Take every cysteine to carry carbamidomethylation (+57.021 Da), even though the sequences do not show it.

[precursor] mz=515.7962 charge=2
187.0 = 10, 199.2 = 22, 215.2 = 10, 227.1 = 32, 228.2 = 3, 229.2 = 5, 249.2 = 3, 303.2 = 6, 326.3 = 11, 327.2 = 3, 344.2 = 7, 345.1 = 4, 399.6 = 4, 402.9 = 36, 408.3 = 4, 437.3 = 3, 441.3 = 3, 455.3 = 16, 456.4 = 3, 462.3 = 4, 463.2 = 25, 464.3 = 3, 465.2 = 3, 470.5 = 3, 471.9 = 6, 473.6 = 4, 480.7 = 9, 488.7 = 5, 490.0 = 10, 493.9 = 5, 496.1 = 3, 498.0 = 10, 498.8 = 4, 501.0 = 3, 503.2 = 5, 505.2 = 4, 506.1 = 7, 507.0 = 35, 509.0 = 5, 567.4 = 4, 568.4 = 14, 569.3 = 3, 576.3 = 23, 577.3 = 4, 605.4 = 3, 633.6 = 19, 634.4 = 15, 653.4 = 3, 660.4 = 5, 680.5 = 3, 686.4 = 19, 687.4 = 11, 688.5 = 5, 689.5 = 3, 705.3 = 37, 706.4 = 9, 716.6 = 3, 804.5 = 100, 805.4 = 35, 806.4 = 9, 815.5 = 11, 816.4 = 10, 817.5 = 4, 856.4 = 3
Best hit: LIVELCQR
P(correct): 99%
Formula: C44H79N13O13S
Monoisotopic mass: 1029.5641 Da
Precursor error: +13.3 ppm
Backbone bonds with an ion: 6 of 7
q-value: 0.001
Neutral mass: 1029.578 Da
Stretches of unproven order: none
Ions assigned: [(199.2, "a2"), (227.1, "b2"), (303.2, "y2"), (326.3, "b3"), (402.9, "y6^2"), (437.3, "b4-18"), (455.3, "b4"), (456.4, "b4 13C"), (463.2, "y3"), (464.3, "y3 13C"), (507.0, "precursor-18^2"), (568.4, "b5"), (569.3, "b5 13C"), (576.3, "y4"), (577.3, "y4 13C"), (705.3, "y5"), (706.4, "y5 13C"), (804.5, "y6"), (805.4, "y6 13C"), (856.4, "b7")]

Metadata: Sample conditions: organism: Azotobacter chroococcum; strain: NCIMB 8003; material: cells. Cleavage enzyme: trypsin. MS/MS on Orbitrap Fusion, fragmentation by CID. The fragment scans are low resolution (about ±0.5 m/z).